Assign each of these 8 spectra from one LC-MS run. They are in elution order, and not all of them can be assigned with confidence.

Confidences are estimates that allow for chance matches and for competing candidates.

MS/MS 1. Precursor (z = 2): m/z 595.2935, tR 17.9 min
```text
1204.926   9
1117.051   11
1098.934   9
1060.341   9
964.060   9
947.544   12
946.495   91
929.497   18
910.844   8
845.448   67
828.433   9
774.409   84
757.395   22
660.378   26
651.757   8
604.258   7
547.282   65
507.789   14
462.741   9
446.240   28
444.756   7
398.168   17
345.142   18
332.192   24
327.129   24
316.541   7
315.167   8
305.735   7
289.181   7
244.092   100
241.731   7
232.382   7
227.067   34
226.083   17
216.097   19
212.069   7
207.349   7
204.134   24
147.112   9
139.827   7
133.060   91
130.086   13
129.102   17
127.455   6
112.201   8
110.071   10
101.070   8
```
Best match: DQTANLTNQGK
Match probability: 99%
Assignments: immonium Q (101.070); y1-H2O (129.102); y1-NH3 (130.086); y1 (147.112); y2 (204.134); a2 (216.097); b2-H2O (226.083); b2-NH3 (227.067); b2 (244.092); y3-NH3 (315.167); b3-H2O (327.129); y3 (332.192); b3 (345.142); b4-H2O (398.168); y4 (446.240); y5 (547.282); y7 (774.409); y8 (845.448); y9 (946.495)

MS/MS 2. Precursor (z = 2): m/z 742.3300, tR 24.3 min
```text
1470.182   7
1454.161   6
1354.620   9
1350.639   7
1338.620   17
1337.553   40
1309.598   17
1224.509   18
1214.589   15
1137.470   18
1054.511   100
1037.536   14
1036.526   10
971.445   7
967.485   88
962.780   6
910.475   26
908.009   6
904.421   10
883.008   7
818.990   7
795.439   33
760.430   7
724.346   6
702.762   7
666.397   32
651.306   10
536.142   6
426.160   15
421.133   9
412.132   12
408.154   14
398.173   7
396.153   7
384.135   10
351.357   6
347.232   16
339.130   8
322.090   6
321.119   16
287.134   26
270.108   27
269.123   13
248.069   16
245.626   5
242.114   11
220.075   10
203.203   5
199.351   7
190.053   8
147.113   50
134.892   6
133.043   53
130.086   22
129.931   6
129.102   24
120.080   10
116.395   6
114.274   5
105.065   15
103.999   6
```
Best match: (-17.03)-QASC(+57.02)SGDEYRSLK
Match probability: 99%
Assignments: y1-H2O (129.102); y1-NH3 (130.086); immonium C(cam) (133.043); y1 (147.113); internal-SC(+57.02)-CO (220.075); a3 (242.114); internal-SC(+57.02) (248.069); b3 (270.108); y3 (347.232); b4-H2O (412.132); y11 2+ (651.306); y5 (666.397); y6 (795.439); y7 (910.475); y8 (967.485); y9-H2O (1036.526); y9 (1054.511); b12 (1337.553); y12-H2O (1354.620)

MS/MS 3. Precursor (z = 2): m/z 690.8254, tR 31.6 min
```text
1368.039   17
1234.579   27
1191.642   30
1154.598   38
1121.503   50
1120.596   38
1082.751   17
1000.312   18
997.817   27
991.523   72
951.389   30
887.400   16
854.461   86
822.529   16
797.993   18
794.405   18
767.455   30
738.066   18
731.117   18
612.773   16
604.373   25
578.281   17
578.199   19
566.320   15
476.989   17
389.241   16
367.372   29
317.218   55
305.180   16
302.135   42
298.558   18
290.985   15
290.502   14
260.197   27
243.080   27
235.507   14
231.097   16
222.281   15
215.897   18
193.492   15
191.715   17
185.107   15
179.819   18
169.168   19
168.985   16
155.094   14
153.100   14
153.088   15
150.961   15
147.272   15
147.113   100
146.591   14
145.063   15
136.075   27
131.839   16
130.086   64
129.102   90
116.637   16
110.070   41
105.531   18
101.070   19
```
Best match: (+42.01)-M(+15.99)AEHSYSSLGLK
Match probability: 99%
Assignments: immonium H (110.070); y1-H2O (129.102); y1-NH3 (130.086); immonium Y (136.075); y1 (147.113); b2-H2O (243.080); y2 (260.197); y3 (317.218); y6 (604.373); y8 (854.461); y9 (991.523)

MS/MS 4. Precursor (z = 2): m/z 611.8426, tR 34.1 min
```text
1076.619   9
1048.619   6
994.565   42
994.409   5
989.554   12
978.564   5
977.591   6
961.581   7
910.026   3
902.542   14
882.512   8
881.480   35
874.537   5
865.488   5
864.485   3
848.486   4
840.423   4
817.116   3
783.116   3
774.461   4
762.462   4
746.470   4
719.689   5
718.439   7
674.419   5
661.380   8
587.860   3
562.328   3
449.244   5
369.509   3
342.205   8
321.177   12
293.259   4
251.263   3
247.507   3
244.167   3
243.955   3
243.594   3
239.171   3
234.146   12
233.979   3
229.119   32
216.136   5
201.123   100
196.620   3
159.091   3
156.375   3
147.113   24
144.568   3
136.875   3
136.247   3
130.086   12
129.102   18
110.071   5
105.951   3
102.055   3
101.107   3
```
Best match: DILYRLQSSK
Match probability: 99%
Assignments: immonium K (101.107); y1-H2O (129.102); y1-NH3 (130.086); y1 (147.113); a2 (201.123); y2-H2O (216.136); b2 (229.119); y2 (234.146); y3 (321.177); b3 (342.205); y4 (449.244); y5 (562.328); b6 (774.461); y7 (881.480); b8 (989.554); y8 (994.565)

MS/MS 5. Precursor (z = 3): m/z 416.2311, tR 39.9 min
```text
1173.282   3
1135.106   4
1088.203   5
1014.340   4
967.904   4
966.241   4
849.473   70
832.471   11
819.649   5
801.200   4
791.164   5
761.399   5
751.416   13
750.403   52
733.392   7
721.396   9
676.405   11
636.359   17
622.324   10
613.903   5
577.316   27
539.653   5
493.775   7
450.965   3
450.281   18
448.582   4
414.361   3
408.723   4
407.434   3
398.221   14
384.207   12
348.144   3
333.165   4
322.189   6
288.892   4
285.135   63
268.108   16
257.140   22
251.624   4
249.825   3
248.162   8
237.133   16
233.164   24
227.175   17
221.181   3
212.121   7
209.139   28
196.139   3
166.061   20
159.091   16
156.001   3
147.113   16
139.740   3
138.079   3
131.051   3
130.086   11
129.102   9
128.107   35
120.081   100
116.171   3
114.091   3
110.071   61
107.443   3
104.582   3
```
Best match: IFHVNWFRK
Match probability: 99%
Assignments: immonium H (110.071); immonium F (120.081); y1-H2O (129.102); y1-NH3 (130.086); y1 (147.113); immonium W (159.091); internal-HV-CO (209.139); a2 (233.164); internal-HV (237.133); internal-FH-CO (257.140); internal-FH (285.135); b3 (398.221); y3 (450.281); y7 2+ (493.775); y4 (636.359); y5 (750.403); y6 (849.473)

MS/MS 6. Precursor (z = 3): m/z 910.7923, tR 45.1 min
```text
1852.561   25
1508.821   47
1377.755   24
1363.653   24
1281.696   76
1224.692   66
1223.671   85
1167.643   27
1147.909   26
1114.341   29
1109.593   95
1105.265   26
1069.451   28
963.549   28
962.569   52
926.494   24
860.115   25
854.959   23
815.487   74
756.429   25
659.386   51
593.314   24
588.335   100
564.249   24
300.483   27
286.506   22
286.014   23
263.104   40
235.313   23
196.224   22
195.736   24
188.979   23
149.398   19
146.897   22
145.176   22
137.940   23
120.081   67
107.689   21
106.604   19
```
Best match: FDAQGHLRAINPEN(+0.98)GFFGVAPGTSVK
Match probability: 40%
Not ruled out: FDAQGHLRAIN(+0.98)PENGFFGVAPGTSVK, probability 10%; FDAQ(+0.98)GHLRAINPENGFFGVAPGTSVK, probability 5%
Assignments (best match): immonium F (120.081); b2 (263.104); y6 (588.335); b10 (1109.593)

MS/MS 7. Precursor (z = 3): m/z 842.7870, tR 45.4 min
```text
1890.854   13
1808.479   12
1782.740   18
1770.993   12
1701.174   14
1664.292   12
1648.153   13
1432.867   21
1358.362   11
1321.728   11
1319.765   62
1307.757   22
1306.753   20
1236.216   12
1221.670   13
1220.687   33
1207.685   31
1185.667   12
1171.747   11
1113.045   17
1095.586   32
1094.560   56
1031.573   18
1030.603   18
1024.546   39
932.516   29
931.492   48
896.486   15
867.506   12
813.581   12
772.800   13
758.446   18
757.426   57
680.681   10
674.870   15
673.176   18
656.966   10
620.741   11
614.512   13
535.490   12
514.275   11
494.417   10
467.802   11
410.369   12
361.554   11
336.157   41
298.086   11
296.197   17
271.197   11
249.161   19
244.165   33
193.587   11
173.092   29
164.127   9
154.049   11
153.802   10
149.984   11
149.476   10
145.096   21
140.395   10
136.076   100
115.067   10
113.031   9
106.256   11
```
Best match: TAYLQYRQPVVIYSSPGVM(+15.99)LPK
Match probability: 90%
Assignments: immonium Y (136.076); a2 (145.096); b2 (173.092); y2 (244.165); internal-PVV (296.197); b3 (336.157); y7 (757.426); y9 (931.492); y10 (1094.560)

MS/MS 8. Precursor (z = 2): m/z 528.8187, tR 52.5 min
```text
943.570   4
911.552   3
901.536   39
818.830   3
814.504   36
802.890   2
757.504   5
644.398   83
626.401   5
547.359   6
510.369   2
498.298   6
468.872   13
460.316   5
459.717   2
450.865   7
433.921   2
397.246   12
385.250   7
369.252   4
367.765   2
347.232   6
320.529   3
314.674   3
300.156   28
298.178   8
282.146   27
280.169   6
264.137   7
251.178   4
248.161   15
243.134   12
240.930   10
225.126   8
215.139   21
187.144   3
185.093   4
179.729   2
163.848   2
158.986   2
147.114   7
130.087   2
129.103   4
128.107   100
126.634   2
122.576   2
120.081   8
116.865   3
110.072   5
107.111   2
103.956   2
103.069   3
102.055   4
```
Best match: (+42.01)-LSGLPSLVTK
Match probability: 99%
Assignments: a1 (128.107); y1-H2O (129.103); y1-NH3 (130.087); y1 (147.114); internal-PS (185.093); a2 (215.139); b2-H2O (225.126); b2 (243.134); y2 (248.161); b3-H2O (282.146); internal-LPS (298.178); b3 (300.156); y3 (347.232); internal-PSLV (397.246); y4 (460.316); y6 (644.398); y8 (814.504); y9 (901.536)

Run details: The sample analysed here came from Homo sapiens. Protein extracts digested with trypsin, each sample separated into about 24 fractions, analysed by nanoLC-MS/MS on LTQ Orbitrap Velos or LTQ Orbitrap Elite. Protein cleavage by trypsin. Dissociation method: HCD.